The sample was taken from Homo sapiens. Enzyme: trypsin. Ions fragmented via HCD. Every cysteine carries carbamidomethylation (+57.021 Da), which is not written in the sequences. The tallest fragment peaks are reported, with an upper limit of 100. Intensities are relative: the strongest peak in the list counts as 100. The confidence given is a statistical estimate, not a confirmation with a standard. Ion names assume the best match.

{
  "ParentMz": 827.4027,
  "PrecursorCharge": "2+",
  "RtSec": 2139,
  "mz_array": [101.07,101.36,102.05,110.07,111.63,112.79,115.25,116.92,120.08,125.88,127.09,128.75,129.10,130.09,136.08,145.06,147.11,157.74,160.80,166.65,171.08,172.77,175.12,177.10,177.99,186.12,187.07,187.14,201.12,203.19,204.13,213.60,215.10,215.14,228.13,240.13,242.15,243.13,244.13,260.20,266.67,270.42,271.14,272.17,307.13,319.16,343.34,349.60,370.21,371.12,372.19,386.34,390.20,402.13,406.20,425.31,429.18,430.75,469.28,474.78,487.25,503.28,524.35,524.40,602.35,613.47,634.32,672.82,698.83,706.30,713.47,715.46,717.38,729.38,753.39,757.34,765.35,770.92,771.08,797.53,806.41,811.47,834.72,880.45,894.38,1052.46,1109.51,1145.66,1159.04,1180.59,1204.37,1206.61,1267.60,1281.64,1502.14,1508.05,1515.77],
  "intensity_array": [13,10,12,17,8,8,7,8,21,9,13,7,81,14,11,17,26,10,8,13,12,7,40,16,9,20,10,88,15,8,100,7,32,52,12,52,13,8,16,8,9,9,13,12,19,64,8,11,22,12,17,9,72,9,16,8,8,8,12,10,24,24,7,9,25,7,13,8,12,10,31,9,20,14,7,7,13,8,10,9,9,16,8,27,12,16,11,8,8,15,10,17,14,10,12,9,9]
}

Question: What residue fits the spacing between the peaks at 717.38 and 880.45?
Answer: The gap amounts to 163.07; the matching residue is tyrosine (Y) at residue mass 163.06.

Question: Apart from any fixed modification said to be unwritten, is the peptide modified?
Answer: Yes, as follows: carbamylation on the N-terminus.

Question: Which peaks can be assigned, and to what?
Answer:
* 102.05 = imm(E)
* 129.10 = y1-H2O
* 130.09 = y1-NH3
* 136.08 = imm(Y)
* 145.06 = b1
* 147.11 = y1
* 186.12 = y2-H2O
* 204.13 = y2
* 240.13 = b2-H2O
* 319.16 = y3
* 372.19 = y4-H2O
* 390.20 = y4
* 503.28 = y5
* 602.35 = y6
* 634.32 = y12 2+
* 698.83 = y13 2+
* 717.38 = y7
* 757.34 = b7-NH3
* 880.45 = y8
* 1052.46 = b9
* 1180.59 = y11
* 1267.60 = y12

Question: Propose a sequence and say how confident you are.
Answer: (+43.01)-TLESGDKYDVIADGK (99%)

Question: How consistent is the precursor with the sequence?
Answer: The theoretical value, m/z 827.4019, yields a relative error of +0.9 ppm.

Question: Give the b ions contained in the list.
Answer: b1 and b9.

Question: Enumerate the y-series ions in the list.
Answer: y1, y2, y3, y4, y5, y6, y7, y8, y11, y12 and y13.